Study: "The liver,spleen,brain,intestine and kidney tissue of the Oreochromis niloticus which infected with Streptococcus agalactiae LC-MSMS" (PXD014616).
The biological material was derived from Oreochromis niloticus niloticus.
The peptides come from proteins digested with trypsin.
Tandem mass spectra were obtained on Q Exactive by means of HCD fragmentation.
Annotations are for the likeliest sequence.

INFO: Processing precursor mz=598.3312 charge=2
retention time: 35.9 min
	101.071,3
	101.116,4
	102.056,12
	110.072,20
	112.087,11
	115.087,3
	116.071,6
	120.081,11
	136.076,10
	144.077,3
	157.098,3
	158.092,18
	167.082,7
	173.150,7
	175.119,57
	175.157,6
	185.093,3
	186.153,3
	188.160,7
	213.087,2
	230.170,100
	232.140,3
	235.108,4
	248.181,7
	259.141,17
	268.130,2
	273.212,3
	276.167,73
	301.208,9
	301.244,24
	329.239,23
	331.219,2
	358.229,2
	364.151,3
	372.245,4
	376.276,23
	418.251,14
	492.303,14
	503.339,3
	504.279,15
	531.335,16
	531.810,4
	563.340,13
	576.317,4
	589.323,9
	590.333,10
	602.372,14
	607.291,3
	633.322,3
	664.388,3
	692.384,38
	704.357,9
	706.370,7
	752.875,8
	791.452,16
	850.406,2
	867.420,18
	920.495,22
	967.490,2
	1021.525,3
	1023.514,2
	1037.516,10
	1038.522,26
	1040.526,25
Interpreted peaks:
Imm-E: 102.056
Imm-R-NH3: 112.087
Imm-Y: 136.076
y1-NH3: 158.092
y1: 175.119
intact tag: 230.170
YA internal: 235.108
y2-NH3: 259.141
y2: 276.167
a1: 301.244
b1: 329.239
YAE internal: 364.151
b2: 492.303
y4: 504.279
b3: 563.340
prec-H2O^2: 589.323
y5: 633.322
a4: 664.388
b4: 692.384
y6: 704.357
b5: 791.452
y7: 867.420
b6: 920.495
Hits: {"(+229.16)-VYAEVETR": 0.99}
Modifications: a TMT 6/10/11-plex tag on the N-terminus
Formula: C50[13C]4H87N12[15N]O17
Monoisotopic mass: 1194.6447 Da
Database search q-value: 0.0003
From protein: Exocyst complex component 2 (EXOC2, I3JGS7)
Position in protein: 321-328
Observed mass: 1194.648 Da